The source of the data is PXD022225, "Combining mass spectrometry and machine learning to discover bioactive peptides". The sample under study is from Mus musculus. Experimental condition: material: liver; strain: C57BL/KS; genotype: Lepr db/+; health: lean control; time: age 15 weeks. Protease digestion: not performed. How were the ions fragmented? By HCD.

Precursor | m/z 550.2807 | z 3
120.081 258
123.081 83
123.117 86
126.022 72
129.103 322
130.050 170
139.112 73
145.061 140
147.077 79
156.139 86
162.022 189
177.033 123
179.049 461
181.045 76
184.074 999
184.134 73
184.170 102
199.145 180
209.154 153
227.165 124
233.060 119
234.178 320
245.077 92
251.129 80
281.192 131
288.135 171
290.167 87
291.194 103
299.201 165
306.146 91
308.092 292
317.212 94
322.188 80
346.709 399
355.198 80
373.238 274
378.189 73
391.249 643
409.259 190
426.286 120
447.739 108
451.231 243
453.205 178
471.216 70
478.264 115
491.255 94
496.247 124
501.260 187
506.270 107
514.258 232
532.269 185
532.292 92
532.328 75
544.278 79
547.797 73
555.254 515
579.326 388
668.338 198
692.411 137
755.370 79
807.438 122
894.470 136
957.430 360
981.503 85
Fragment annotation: 322.188 y2 +RF, 451.231 y3 +E, 579.326 y4 +K, 290.167 y4^2, 692.411 y5 +I, 346.709 y5^2, 807.438 y6 +D, 894.470 y7 +S, 447.739 y7^2, 981.503 y8 +S, 491.255 y8^2, 547.797 y9^2 +L, 555.254 b5, 668.338 b6 +L, 755.370 b7 +S, 378.189 b7^2, 957.430 b9 +SD, 544.278 precursor-H2O^3, 120.081 imm(F)
Ranked matches:
1) GREPDLSSDIKERF [high]
Share of listed intensity explained: 31% | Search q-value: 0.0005